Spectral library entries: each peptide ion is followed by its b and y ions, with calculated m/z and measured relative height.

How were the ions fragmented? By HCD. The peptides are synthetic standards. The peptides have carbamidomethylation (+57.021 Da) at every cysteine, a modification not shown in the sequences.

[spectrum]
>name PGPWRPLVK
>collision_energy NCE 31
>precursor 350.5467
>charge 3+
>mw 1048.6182
peak,m/z,intensidad %,asignación
1,147.113,55,y1+
2,155.081,39,b2+
3,228.663,1,y4++
4,246.181,16,y2+
5,297.661,9,b5++
6,306.713,2,y5++
7,346.187,3,b6++
8,359.265,2,y3+
9,399.753,5,y6++
10,402.729,24,b7++
11,438.214,1,b4+
12,448.279,44,y7++
13,452.264,6,b8++
14,456.318,9,y4+
15,476.790,100,y8++
16,594.315,6,b5+
17,612.419,6,y5+
18,691.367,1,b6+
19,798.498,10,y6+
20,804.452,9,b7+

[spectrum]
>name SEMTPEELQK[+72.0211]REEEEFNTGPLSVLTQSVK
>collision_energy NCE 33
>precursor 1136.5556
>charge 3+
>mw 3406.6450
peak,m/z,intensidad %,asignación
1,147.113,13,y1+
2,217.082,100,b2+
3,246.181,6,y2+
4,333.213,15,y3+
5,348.122,25,b3+
6,449.170,25,b4+
7,461.272,10,y4+
8,536.324,10,y10++
9,562.320,34,y5+
10,675.404,31,y6+
11,774.472,20,y7+
12,861.504,33,y8+
13,974.588,7,y9+
14,1071.641,42,y10+
15,1082.050,4,y19++
16,1128.662,64,y11+
17,1229.710,24,y12+
18,1246.137,9,y21++
19,1302.679,4,y22++
20,1343.753,17,y13+
21,1367.201,5,y23++
22,1480.248,48,y25++
23,1490.821,7,y14+
24,1530.772,10,y26++

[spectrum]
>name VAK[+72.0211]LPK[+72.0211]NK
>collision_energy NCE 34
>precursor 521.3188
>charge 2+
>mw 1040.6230
peak,m/z,intensidad %,asignación
1,147.113,5,y1+
2,171.113,12,b2+
3,261.156,9,y2+
4,371.229,40,b3+
5,436.266,2,y6++
6,461.272,6,y3+
7,484.313,2,b4+
8,558.325,100,y4+
9,671.409,36,y5+
10,871.525,16,y6+
11,942.562,10,y7+

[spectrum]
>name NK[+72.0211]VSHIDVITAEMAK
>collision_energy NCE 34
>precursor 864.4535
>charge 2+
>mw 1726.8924
peak,m/z,intensidad %,asignación
1,147.113,34,y1+
2,218.150,34,y2+
3,315.166,100,b2+
4,349.190,24,y3+
5,382.205,7,y7++
6,414.235,28,b3+
7,478.233,7,y4+
8,483.256,13,b8++
9,501.267,7,b4+
10,549.270,11,y5+
11,590.322,5,b10++
12,614.324,4,y11++
13,638.326,15,b5+
14,650.318,19,y6+
15,751.410,11,b6+
16,763.402,10,y7+
17,862.470,7,y8+
18,866.437,13,b7+
19,965.505,19,b8+
20,977.497,16,y9+
21,1078.589,15,b9+
22,1090.581,12,y10+
23,1227.640,6,y11+
24,1314.672,11,y12+
25,1379.717,4,b12+